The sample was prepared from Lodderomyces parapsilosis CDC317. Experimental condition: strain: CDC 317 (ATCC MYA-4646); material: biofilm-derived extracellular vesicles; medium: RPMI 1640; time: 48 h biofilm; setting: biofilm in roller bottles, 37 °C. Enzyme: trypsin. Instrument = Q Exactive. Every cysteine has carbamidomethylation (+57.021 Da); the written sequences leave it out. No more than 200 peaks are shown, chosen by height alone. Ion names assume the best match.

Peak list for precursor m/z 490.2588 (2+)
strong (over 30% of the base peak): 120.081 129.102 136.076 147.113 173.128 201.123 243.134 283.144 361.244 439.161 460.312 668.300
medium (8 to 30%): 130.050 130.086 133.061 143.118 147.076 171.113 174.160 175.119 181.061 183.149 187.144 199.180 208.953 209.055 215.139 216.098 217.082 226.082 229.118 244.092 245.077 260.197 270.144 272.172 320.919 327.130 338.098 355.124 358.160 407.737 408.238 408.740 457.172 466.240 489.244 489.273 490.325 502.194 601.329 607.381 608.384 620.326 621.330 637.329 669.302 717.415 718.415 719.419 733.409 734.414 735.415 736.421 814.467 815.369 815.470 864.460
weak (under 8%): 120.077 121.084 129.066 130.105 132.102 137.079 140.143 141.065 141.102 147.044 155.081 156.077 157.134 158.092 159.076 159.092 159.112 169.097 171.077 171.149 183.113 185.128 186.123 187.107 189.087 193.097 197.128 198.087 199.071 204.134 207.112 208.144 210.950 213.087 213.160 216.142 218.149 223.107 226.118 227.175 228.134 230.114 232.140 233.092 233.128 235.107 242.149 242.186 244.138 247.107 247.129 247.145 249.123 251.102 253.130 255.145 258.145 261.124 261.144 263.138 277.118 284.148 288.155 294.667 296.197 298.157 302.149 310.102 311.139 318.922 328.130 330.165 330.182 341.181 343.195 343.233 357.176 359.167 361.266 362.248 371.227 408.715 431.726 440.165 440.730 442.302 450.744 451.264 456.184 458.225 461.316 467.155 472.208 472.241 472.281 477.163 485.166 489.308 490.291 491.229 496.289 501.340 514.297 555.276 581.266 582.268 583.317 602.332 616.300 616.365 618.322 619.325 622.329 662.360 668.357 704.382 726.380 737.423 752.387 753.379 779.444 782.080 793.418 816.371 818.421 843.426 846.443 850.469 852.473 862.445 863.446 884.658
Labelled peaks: 129.102 y1-H2O, 361.244 y3, 120.081 immonium F, 460.312 y4, 147.113 y1, 607.381 y5, 355.124 b3-H2O, 260.197 y2, 736.421 y6, 226.082 b2-H2O, 130.086 y1-NH3, 244.092 b2, 608.384 y5 isotope, 216.098 a2, 502.194 b4-H2O, 850.469 y7, 442.302 y4-H2O, 461.316 y4 isotope, 130.105 y1-H2O isotope, 737.423 y6 isotope, 242.186 y2-H2O, 121.084 immonium F isotope, 343.233 y3-H2O, 362.248 y3 isotope
Ranked matches:
1. ENEFVTLK - 50%
2. ENEFVTIK - 50%
Precursor neutral mass: 978.503 Da